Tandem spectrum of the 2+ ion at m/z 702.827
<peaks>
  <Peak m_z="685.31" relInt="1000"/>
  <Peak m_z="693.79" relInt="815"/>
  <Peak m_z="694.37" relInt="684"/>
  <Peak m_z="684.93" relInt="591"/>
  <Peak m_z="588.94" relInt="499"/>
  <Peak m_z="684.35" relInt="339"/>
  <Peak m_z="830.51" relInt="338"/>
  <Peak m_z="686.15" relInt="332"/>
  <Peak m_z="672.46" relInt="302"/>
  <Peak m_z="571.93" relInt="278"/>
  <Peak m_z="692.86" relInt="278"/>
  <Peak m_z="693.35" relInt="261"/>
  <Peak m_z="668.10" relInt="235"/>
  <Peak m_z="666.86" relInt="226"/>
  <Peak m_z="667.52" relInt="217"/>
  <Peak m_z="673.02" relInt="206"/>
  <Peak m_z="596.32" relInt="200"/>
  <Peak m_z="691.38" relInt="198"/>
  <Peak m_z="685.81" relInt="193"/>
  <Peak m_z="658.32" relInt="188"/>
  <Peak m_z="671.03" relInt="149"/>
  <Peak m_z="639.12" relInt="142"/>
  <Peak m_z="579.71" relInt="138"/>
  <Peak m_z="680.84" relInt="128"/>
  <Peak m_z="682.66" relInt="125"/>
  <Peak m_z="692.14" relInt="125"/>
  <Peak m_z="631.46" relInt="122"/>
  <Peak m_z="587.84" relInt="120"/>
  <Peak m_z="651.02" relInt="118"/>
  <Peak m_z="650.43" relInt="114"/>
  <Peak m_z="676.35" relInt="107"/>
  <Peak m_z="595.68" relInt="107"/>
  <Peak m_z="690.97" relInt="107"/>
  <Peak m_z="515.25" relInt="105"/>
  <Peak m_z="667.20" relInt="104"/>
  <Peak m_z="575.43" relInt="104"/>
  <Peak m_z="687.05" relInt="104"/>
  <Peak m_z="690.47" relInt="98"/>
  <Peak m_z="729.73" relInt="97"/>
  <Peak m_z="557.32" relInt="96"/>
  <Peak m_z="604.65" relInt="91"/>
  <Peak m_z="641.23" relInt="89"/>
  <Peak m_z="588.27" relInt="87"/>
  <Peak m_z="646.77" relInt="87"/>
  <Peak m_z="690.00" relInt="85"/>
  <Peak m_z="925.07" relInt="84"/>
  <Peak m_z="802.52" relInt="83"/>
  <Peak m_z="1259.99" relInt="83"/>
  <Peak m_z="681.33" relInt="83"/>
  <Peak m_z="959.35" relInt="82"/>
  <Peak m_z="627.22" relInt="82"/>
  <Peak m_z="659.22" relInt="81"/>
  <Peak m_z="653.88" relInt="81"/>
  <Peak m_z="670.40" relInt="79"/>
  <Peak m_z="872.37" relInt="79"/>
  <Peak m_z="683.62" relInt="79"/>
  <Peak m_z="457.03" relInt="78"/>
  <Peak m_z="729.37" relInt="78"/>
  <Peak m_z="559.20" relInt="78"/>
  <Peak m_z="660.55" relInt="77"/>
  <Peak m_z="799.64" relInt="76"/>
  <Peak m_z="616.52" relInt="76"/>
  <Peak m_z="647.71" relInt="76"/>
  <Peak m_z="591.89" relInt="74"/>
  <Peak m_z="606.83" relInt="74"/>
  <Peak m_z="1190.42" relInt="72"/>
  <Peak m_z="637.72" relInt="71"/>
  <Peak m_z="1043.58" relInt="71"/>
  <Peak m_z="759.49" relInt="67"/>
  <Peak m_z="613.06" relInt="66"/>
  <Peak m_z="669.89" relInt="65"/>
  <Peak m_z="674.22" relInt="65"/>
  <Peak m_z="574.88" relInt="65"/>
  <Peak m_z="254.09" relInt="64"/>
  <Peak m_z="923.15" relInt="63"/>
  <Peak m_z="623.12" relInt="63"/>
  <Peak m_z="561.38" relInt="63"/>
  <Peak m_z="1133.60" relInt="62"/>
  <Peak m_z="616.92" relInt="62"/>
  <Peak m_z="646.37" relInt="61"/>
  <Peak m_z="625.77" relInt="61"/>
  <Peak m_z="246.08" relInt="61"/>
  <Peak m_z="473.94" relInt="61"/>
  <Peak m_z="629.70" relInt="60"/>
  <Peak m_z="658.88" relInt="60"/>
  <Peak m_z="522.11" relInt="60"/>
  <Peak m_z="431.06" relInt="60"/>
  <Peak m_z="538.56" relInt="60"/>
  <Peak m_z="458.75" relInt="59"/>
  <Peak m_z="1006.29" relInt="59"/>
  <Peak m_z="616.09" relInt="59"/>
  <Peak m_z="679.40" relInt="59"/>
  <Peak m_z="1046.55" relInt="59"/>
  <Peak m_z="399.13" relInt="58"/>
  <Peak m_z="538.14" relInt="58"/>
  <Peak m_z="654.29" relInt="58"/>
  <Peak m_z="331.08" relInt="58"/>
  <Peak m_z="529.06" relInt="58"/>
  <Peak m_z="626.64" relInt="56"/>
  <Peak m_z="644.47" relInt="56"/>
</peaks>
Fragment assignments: y4 515.25, y6 +LT 729.37, y7 +T 830.51, y8 +E 959.35, y9 +S 1046.55, b5 575.43, b6 +T 676.35, b10 1133.60, y2-18 254.09, b5-18 557.32, b6-18 658.32, b8-18 872.37, a3 331.08, p-18^2 693.79
What it could be: {"WGDSETLTDQPR": "99%"}
Formula: C59H89N17O23
Explained intensity: 16%
Neutral mass: 1403.639 Da

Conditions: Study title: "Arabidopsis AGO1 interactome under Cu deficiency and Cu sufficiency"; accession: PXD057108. This sample is of Arabidopsis thaliana origin. Experimental condition: strain: Col-0; material: seedlings; time: 12 days growth; extract: Strep-Tactin affinity purification of TST-AGO1 complexes. Proteins were proteolysed with trypsin. Instrument = Orbitrap Fusion; fragmentation = CID. Expect fragment mass errors of up to 0.5 m/z.